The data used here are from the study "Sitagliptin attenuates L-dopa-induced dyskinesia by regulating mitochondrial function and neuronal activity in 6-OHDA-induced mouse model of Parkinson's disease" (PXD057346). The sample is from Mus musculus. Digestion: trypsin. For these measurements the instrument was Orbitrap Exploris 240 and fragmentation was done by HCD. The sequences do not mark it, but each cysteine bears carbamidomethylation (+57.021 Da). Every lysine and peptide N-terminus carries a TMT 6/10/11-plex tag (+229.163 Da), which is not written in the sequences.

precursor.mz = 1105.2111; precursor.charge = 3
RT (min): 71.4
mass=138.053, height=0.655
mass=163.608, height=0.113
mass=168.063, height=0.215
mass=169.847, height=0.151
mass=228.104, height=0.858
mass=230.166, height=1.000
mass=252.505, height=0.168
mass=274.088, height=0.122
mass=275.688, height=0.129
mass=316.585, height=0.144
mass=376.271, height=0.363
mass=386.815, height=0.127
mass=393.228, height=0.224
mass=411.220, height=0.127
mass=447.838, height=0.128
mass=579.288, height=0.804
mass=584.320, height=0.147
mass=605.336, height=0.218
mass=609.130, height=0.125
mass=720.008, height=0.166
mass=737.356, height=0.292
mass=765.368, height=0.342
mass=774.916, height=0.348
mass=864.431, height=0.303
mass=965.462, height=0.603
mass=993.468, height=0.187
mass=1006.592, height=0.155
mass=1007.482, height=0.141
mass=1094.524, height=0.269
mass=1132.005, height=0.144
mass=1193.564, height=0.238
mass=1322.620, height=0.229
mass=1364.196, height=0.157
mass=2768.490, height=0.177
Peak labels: [(376.271, "y1"), (605.336, "y4"), (765.368, "y5"), (864.431, "y6"), (993.468, "y7"), (1094.524, "y8"), (774.916, "y10^2"), (393.228, "b1"), (579.288, "b3"), (737.356, "b5"), (965.462, "b7"), (1193.564, "b9"), (1322.620, "b10"), (230.166, "tag ion")]
Candidates, best first:
* YADGTIDVEEVTENPKTEVCGGDK - secure
Modified residues: only the fixed ones | Molecular formula: C133[13C]12H232N31[15N]3O51S | Calculated mass: 3312.6640 Da | Share of listed intensity explained: 57% | Cleavages seen: 13 of 23 | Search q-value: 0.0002 | Protein match: Insulin-like growth factor 1 receptor (Igf1r, Q60751) | Location: 674-697 | Taxon: Mus musculus | Stretches of unproven order: A2-D3, G4-T5, I6-D7, V8-E9, V11-N14, P15-K16, G21-D23